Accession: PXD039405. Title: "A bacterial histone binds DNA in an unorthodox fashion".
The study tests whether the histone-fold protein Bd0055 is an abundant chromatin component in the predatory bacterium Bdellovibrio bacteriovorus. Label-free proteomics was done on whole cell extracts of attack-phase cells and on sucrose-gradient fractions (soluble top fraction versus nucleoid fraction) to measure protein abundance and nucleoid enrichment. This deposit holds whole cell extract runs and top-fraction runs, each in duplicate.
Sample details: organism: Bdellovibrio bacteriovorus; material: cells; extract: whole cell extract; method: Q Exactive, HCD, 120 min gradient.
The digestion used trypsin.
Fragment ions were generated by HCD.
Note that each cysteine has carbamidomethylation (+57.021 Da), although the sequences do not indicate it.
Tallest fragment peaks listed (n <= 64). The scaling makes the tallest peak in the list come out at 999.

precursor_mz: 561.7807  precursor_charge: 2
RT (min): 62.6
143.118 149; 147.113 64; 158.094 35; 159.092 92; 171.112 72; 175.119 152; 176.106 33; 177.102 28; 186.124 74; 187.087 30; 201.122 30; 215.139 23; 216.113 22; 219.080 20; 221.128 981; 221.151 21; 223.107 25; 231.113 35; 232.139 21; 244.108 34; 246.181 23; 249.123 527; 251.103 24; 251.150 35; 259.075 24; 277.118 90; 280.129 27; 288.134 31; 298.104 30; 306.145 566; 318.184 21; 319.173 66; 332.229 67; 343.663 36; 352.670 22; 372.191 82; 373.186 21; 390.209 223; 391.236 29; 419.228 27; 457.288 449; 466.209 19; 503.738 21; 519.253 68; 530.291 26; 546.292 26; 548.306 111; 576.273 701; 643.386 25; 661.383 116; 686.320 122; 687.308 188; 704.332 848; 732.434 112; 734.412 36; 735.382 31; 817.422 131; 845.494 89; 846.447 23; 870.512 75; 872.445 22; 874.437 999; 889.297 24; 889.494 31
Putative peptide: TFGIQGEASGR, probability 99%
Mods: none
Chemical formula: C47H75N15O17
Calculated monoisotopic mass: 1121.5465 Da
Share of listed intensity explained: 74%
Bonds covered: 9 of 10
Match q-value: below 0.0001
From protein: Lipoate-protein ligase A (lplA, P60809)
Organism: Bdellovibrio bacteriovorus
Residues whose order the peaks leave open: T1-F2
Peak assignments:
143.118 149 (internal GI-CO); 147.113 64 (?); 158.094 35 (y1-NH3); 159.092 92 (?); 171.112 72 (internal GI); 175.119 152 (y1); 176.106 33 (?); 177.102 28 (?); 186.124 74 (?); 187.087 30 (?); 201.122 30 (?); 215.139 23 (?); 216.113 22 (?); 219.080 20 (?); 221.128 981 (a2); 221.151 21 (?); 223.107 25 (?); 231.113 35 (b2-H2O); 232.139 21 (y2); 244.108 34 (?); 246.181 23 (?); 249.123 527 (b2); 251.103 24 (?); 251.150 35 (?); 259.075 24 (?); 277.118 90 (?); 280.129 27 (y6-NH3 2+); 288.134 31 (b3-H2O); 298.104 30 (?); 306.145 566 (b3); 318.184 21 (internal FGI); 319.173 66 (y3); 332.229 67 (?); 343.663 36 (y7-H2O 2+); 352.670 22 (y7 2+); 372.191 82 (?); 373.186 21 (y4-NH3); 390.209 223 (y4); 391.236 29 (a4); 419.228 27 (b4); 457.288 449 (?); 466.209 19 (?); 503.738 21 (?); 519.253 68 (y5); 530.291 26 (?); 546.292 26 (?); 548.306 111 (?); 576.273 701 (y6); 643.386 25 (?); 661.383 116 (?); 686.320 122 (y7-H2O); 687.308 188 (y7-NH3); 704.332 848 (y7); 732.434 112 (?); 734.412 36 (?); 735.382 31 (?); 817.422 131 (y8); 845.494 89 (?); 846.447 23 (?); 870.512 75 (?); 872.445 22 (?); 874.437 999 (y9); 889.297 24 (?); 889.494 31 (?)